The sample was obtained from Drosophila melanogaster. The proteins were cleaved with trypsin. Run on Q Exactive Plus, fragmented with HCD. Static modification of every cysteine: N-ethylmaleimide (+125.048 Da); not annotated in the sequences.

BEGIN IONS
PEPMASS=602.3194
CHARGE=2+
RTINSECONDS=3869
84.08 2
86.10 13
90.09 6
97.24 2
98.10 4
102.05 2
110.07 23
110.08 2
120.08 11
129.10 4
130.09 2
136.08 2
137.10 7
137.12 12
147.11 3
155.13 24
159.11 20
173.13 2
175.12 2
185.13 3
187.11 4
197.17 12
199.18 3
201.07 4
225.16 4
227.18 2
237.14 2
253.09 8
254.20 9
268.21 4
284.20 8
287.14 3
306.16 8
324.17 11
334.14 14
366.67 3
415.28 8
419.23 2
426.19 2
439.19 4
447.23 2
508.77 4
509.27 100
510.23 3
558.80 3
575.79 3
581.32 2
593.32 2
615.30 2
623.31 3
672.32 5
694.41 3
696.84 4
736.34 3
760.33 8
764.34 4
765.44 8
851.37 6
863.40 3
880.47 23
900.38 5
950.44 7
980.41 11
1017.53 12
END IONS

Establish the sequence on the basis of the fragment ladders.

The precursor's neutral mass is 1202.624 Da, given m/z 602.3194 and charge 2+.

From the C-terminus, the y series, with water plus one proton (19.018) as its origin:
y1 155.13: +136.11 = K(+8.01)
y2 254.20: +99.07 = V
y4 581.32: +327.12 = maybe C(+125.05) + V; order not shown
y5 694.41: +113.09 = L/I
y6 765.44: +71.03 = A
y7 880.47: +115.03 = D
y8 1017.53: +137.06 = H
Gap between the last y ion and the whole peptide (MH+): 186.10 = maybe S + V; order not shown

Starting from a proton (1.007), the b series reads from the N-terminus:
b2 187.11: +186.10 = maybe S + V; order not shown
b3 324.17: +137.06 = H
b4 439.19: +115.02 = D
b5 510.23: +71.04 = A
b6 623.31: +113.08 = L/I
b7 851.37: +228.06 = C(+125.05)
b8 950.44: +99.07 = V
Gap from the last b ion to MH+ - H2O: 235.18 = a stretch of undetermined residues

These singly charged ions give only part of the sequence: [186.10]HDALCVVK[+8.0142]. Leu and Ile weigh the same, so both are written L.

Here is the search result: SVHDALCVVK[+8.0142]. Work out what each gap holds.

Gap 186.10 -> SV (186.100)
The peptide's calculated mass is 1202.621 Da.

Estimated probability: 0.99
Assignments:
* 155.13 = y1
* 254.20 = y2
* 581.32 = y4
* 694.41 = y5
* 765.44 = y6
* 880.47 = y7
* 1017.53 = y8
* 509.27 = y8++
* 558.80 = y9++
* 187.11 = b2
* 324.17 = b3
* 439.19 = b4
* 510.23 = b5
* 623.31 = b6
* 851.37 = b7
* 426.19 = b7++
* 950.44 = b8
* 137.12 = y1-H2O
* 306.16 = b3-H2O
* 159.11 = a2
* 593.32 = p-H2O++
* 185.13 = internal-AL
* 237.14 = internal-VH
* 253.09 = internal-HD
* 86.10 = imm(L/I)
* 110.07 = imm(H)